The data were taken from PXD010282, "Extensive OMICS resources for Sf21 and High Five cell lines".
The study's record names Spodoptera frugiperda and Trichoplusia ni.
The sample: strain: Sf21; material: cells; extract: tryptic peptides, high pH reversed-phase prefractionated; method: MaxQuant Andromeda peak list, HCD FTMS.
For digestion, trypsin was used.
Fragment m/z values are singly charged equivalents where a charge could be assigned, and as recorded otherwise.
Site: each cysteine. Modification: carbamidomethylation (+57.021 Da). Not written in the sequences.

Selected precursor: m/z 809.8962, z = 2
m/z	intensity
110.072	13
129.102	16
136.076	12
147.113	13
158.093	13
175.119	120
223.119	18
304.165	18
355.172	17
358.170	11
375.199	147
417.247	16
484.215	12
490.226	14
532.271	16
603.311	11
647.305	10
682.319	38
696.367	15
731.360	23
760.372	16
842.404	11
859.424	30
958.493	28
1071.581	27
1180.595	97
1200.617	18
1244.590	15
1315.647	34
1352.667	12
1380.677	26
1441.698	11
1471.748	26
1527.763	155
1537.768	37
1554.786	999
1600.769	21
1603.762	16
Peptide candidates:
- M(ox)RDELVQQIDAER | confident
PTMs: oxidation on M1
Chemical formula: C65H111N21O25S
Monoisotopic mass: 1617.7781 Da
Intensity explained: 34%
Bonds covered: 11 of 12
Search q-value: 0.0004
Neutral mass: 1617.778 Da
Residues the ladder does not order: R2-D3
Labelled peaks:
158.09 → y1-NH3
175.12 → y1
304.17 → y2
355.17 → b3-CH4SO
358.17 → y3-NH3
375.20 → y3
484.22 → b4-CH4SO
490.23 → y4
603.31 → y5
696.37 → b6-CH4SO
731.36 → y6
760.37 → b6
842.40 → y7-NH3
859.42 → y7
958.49 → y8
1071.58 → y9
1180.60 → b10-CH4SO
1200.62 → y10
1244.59 → b10
1315.65 → b11
1380.68 → b12-CH4SO
1471.75 → y12